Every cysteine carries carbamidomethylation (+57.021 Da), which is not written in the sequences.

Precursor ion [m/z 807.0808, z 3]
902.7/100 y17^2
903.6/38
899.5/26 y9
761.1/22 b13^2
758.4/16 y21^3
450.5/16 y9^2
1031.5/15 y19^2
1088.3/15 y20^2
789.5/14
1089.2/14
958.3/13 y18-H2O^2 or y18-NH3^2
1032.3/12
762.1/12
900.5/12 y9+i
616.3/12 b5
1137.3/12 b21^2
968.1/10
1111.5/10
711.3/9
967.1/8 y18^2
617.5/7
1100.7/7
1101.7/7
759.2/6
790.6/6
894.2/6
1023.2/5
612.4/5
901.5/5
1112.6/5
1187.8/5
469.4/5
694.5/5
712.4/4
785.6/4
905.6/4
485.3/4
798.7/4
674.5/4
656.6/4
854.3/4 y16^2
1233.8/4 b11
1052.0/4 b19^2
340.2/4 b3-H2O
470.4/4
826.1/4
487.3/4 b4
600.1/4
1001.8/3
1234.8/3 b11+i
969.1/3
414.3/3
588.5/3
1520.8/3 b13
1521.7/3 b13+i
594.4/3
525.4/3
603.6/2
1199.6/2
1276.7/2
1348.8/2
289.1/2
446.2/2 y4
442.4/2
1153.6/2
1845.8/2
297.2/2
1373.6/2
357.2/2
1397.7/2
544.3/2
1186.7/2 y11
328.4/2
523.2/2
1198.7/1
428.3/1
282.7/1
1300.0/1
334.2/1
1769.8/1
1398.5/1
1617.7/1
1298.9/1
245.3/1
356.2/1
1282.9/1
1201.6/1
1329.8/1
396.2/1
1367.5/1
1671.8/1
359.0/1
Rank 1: FPLEEPGPRPLPW(kyn)PPGSDEVAK, 90%
PTMs: oxidation to kynurenine on W13 | Formula: C112H167N27O33 | Calculated monoisotopic mass: 2418.2220 Da | Bond coverage: 11 of 21 | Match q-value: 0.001 | Measured neutral mass: 2418.221 Da | Order not fixed by the main ion series: G7-L11, P12-W13, P14-D18, V20-A21

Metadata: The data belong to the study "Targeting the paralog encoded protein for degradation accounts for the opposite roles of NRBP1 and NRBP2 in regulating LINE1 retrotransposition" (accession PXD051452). Source organism: Homo sapiens. Conditions of this sample: strain: MCF-7; material: cells; extract: immunoprecipitate, in-gel trypsin digest. The proteins had been digested by trypsin. Expect fragment mass errors of up to 0.5 m/z.